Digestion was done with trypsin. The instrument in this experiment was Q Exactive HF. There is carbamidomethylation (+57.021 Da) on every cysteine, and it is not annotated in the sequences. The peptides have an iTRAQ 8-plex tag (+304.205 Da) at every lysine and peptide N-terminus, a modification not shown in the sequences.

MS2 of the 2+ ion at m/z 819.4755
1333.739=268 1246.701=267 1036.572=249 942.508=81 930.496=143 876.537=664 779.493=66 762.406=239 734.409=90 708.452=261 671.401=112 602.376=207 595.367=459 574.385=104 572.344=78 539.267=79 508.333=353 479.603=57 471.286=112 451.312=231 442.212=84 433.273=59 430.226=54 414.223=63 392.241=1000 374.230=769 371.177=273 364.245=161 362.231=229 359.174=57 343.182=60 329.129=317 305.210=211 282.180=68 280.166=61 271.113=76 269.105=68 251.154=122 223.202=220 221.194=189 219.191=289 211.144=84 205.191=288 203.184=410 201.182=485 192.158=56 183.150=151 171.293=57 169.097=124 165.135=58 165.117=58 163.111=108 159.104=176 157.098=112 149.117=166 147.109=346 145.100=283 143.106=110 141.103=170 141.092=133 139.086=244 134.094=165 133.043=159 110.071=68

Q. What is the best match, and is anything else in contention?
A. SPICPALSGK 99%

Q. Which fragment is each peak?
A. b1 at 392.241; y6 at 876.537; y3 at 595.367; y2 at 508.333; y9 at 1246.701; y4 at 708.452; y7 at 1036.572; b4 at 762.406; y1 at 451.312; tag ion at 305.210; b3 at 602.376; a1 at 364.245; immonium C(cam) at 133.043; b6 at 930.496; b2-H2O at 471.286; a3 at 574.385; a4 at 734.409; internal PAL at 282.180; y5 at 779.493

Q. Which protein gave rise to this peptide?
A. NAD-dependent protein deacylase sirtuin-5, mitochondrial (SIRT5, A0A452EZ82), residues 178 to 187.

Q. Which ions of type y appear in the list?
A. y1, y2, y3, y4, y5, y6, y7 and y9.